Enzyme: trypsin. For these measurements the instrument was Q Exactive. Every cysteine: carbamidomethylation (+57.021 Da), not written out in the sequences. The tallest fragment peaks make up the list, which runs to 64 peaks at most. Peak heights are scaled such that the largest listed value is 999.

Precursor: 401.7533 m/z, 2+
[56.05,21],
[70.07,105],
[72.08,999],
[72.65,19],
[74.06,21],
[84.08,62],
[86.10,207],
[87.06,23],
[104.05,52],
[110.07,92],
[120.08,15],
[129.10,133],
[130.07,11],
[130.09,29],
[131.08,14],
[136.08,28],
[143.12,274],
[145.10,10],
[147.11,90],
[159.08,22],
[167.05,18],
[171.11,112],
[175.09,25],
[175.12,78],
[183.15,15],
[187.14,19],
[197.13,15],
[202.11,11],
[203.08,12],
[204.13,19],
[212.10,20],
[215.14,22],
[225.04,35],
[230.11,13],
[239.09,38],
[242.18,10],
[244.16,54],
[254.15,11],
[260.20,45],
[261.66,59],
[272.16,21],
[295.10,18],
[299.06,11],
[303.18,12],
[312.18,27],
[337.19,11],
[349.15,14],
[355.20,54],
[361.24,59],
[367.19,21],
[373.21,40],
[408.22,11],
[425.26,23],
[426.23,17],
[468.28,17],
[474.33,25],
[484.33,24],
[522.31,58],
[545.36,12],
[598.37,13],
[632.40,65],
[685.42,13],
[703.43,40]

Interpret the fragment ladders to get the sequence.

Precursor m/z 401.7533 at 2+ works out to 801.492 Da neutral mass.

y-ion ladder, read starting at the C-terminus, from H2O plus a proton (19.018):
y1 147.11: +128.09 = K
y2 260.20: +113.09 = L/I
y3 361.24: +101.04 = T
y4 474.33: +113.09 = L/I
y5 545.36: +71.03 = A
y6 632.40: +87.04 = S
y7 703.43: +71.03 = A
From the last y ion to the whole peptide (MH+): 99.07 = V

The match is the peptide VASALTLK. Its calculated mass is 801.496 Da. The ladders do not distinguish L from I.

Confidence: 99%
Matched peaks: y1 (147.11); y2 (260.20); y3 (361.24); y4 (474.33); y5 (545.36); y6 (632.40); y7 (703.43); b2 (171.11); y1-H2O (129.10); y1-NH3 (130.09); y2-H2O (242.18); y7-H2O (685.42); a2 (143.12); internal AS-CO (131.08); internal AS (159.08); internal LT-CO (187.14); internal LT-H2O (197.13); internal ASA-H2O (212.10); internal LT (215.14); internal ASA (230.11); internal SAL-H2O (254.15); internal SAL (272.16); internal SALT (373.21); imm. V (72.08); imm. T (74.06); imm. K-NH3 (84.08); imm. L/I (86.10)